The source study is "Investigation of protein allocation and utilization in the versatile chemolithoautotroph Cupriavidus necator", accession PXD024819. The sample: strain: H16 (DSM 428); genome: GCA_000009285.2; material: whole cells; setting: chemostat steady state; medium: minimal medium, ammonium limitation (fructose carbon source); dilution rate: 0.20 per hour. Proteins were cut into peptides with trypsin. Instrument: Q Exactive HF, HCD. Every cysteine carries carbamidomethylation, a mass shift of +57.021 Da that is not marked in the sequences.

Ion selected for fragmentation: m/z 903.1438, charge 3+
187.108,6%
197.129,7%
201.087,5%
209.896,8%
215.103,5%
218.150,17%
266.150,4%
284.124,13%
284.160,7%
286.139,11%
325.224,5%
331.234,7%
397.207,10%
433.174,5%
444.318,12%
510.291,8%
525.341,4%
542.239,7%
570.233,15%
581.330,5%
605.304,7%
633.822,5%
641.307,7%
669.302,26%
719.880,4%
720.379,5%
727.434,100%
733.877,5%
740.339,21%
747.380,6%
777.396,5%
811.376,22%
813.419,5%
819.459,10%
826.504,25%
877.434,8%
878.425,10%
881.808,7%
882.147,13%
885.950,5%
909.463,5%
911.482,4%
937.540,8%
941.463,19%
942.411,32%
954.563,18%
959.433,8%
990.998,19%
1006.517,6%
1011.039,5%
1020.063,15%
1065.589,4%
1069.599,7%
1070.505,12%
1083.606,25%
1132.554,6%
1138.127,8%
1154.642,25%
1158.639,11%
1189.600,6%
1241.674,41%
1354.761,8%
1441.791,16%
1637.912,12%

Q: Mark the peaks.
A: 218.15: y2 +AK | 331.23: y3 +I | 444.32: y4 +L | 727.43: y7 +PAD | 826.50: y8 +V | 954.56: y9 +Q | 1083.61: y10 +E | 1154.64: y11 +A | 1241.67: y12 +S | 1354.76: y13 +L | 1441.79: y14 +S | 1637.91: y16 +PV | 819.46: y16^2 | 1020.06: y20^2 | 1069.60: y21^2 +V | 1138.13: y22^2 +H | 215.10: b2 +DV | 286.14: b3 +A | 433.17: b4 +M(+15.99) | 570.23: b5 +H | 669.30: b6 +V | 740.34: b7 +A | 811.38: b8 +A | 942.41: b9 +M | 1070.51: b10 +K | 633.82: b12^2 +PV | 733.88: b14^2 +SL | 777.40: b15^2 +S | 877.43: b17^2 +AE | 941.46: b18^2 +Q | 991.00: b19^2 +V | 1132.55: b22^2 +PAD | 937.54: y9-17 | 1065.59: y10-18 | 605.30: b6-64 | 747.38: b8-64 | 878.43: b9-64 | 1006.52: b10-64 | 187.11: a2 | 542.24: a5 | 641.31: a6 | 881.81: parent-64^3 | 197.13: int. PV | 201.09: int. AE | 266.15: int. PVS-18 | 284.12: int. PAD | 284.16: int. PVS | 325.22: int. KPV | 397.21: int. PADL | 510.29: int. PADLI | 581.33: int. PADLIA | 882.15: parent-64^3 iso1

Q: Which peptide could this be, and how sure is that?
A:
#1 DVAM(+15.99)HVAAMKPVSLSAEQVPADLIAK: 99%

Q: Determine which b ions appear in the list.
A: b2, b3, b4, b5, b6, b7, b8, b9, b10, b12, b14, b15, b17, b18, b19 and b22.

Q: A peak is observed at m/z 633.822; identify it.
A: The peak at m/z 633.822 is the ion b12^2, which here means the first 12 residues (DVAMHVAAMKPV), charge 2+.

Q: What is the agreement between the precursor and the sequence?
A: The error is +0.4 ppm, given a calculated m/z of 903.1434.